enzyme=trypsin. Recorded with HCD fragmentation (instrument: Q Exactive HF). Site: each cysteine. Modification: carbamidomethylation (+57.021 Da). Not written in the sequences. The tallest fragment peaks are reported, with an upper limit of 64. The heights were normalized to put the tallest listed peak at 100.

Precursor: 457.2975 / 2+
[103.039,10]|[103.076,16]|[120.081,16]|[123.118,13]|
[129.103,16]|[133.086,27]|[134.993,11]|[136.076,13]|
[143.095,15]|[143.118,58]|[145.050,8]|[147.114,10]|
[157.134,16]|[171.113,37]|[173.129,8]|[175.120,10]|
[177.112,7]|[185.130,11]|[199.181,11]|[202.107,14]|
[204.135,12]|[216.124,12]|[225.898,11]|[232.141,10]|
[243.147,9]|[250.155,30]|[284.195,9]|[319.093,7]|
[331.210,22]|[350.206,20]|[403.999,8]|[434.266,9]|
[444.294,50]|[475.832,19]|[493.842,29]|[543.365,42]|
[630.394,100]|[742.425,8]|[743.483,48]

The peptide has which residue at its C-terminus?
R, arginine.

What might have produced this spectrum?
GLLSVLVGR 0.99

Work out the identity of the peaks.
y6 at 630.394, a2 at 143.118, y4 at 444.294, y7 at 743.483, y5 at 543.365, b2 at 171.113, y3 at 331.210, y2 at 232.141, y1 at 175.120, b3 at 284.195

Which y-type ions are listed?
y1, y2, y3, y4, y5, y6 and y7.

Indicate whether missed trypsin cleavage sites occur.
Zero.

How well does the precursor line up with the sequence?
Theoretical m/z 457.2951; mass error +5.2 ppm.